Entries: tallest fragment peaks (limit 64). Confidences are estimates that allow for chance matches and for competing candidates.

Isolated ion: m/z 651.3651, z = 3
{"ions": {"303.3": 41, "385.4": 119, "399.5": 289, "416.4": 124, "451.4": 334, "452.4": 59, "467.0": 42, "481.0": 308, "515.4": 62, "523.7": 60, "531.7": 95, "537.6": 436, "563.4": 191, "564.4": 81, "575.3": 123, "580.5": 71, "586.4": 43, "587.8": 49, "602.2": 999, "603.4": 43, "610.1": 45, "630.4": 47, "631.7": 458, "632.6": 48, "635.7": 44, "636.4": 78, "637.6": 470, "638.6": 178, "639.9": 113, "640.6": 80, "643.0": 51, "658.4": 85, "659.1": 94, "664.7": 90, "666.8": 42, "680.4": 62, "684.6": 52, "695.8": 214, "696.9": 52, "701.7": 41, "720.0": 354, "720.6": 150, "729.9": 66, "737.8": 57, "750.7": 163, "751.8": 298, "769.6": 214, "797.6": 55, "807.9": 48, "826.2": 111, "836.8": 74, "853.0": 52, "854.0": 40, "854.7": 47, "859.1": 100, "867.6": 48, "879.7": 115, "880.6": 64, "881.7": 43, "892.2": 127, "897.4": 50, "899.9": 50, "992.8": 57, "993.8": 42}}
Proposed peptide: (tmtpro)-EEPHYIEIWK(tmtpro) (99%)
Chemical formula: C80[13C]14H140N16[15N]4O24; Bonds covered: 7 of 9; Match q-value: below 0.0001; Protein match: Selenocysteine insertion sequence-binding protein 2 (SECISBP2, Q96T21); Position in protein: 816-825; Species: Homo sapiens; Order taken from the database: E1-E2, P3-H4
Fragment ions:
ion	m/z
b4²⁺	399.5
y1	451.4
y1+i	452.4
b5²⁺	481.0
b6²⁺	537.6
b2	563.4
b2+i	564.4
b7²⁺	602.2
y2	637.6
y2+i	638.6
b8²⁺	658.4
y8²⁺	695.8
y3	750.7
b9²⁺	751.8
b4	797.6
y4	879.7
y4+i	880.6
y5	992.8
y5+i	993.8

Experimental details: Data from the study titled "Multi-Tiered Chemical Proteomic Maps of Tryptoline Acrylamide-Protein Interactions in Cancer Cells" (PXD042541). Sampled organism(s): Homo sapiens. Human cancer cells treated with alkynylated stereoprobes; labelled proteins enriched and analysed by multiplexed chemoproteomic LC-MS/MS on Orbitrap Fusion/Eclipse. Peptides were produced with trypsin as the protease. Tandem mass spectra were obtained by CID. Expect fragment mass errors of up to 0.5 m/z.